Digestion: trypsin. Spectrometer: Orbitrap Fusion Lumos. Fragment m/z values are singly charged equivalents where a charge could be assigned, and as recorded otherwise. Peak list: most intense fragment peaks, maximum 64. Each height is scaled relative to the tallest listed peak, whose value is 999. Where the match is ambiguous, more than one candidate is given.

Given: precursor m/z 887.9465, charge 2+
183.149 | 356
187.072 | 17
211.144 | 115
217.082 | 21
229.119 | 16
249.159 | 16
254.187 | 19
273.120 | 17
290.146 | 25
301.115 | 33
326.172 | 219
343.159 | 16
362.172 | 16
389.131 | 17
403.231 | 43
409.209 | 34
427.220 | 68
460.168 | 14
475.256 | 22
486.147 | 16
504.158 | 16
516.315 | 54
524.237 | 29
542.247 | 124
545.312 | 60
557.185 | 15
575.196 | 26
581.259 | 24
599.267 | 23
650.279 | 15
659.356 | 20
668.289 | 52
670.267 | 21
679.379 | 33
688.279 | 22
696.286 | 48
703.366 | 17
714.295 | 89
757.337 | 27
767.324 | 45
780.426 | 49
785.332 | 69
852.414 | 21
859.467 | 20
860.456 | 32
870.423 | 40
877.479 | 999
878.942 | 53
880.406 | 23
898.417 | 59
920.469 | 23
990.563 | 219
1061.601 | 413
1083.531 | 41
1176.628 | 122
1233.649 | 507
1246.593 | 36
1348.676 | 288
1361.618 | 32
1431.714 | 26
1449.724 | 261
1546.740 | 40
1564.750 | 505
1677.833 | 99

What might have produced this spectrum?
PLDTDGDALPTYLLDR (99%)

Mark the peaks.
290.146: y2; 403.231: y3; 516.315: y4; 679.379: y5; 780.426: y6; 877.479: y7; 990.563: y8; 1061.601: y9; 1176.628: y10; 1233.649: y11; 1348.676: y12; 1449.724: y13; 1564.750: y14; 1677.833: y15; 211.144: b2; 326.172: b3; 427.220: b4; 542.247: b5; 599.267: b6; 714.295: b7; 785.332: b8; 898.417: b9; 273.120: y2-NH3; 859.467: y7-H2O; 860.456: y7-NH3; 1431.714: y13-H2O; 1546.740: y14-H2O; 409.209: b4-H2O; 524.237: b5-H2O; 581.259: b6-H2O; 696.286: b7-H2O; 767.324: b8-H2O; 880.406: b9-H2O; 183.149: a2; 757.337: a8; 870.423: a9; 878.942: p-H2O^2+; 187.072: int(DA); 217.082: int(DT); 229.119: int(LD); 362.172: int(PTY); 389.131: int(DTDG); 475.256: int(LPTY); 703.366: int(PTYLLD)

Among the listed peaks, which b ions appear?
b2, b3, b4, b5, b6, b7, b8 and b9.

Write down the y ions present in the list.
y2, y3, y4, y5, y6, y7, y8, y9, y10, y11, y12, y13, y14 and y15.

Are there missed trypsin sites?
No, none.

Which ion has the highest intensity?
The signal at m/z 877.479 is annotated y7: the last 7 residues (PTYLLDR), charge 1+.